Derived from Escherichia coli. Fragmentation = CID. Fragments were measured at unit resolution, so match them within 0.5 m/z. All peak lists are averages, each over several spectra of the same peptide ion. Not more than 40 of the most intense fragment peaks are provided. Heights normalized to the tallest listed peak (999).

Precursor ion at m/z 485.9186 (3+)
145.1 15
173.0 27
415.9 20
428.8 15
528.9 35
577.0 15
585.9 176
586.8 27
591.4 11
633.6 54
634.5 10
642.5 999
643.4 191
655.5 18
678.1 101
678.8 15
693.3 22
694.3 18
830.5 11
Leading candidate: TALNIIHYMHDK - very strong, 99%
Molecular formula: C65H102N18O18S; Theoretical neutral mass: 1454.7340 Da; From protein: Formate acetyltransferase 1 (pflB, P09373); Protein's organism: Escherichia coli; Residues the ladder does not order: Y8-K12
Annotated peaks: 693.3 [y5]; 415.9 [y6²⁺]; 528.9 [y8²⁺]; 585.9 [y9²⁺]; 642.5 [y10²⁺]; 678.1 [y11²⁺]; 173.0 [b2]; 633.6 [y10-H2O²⁺]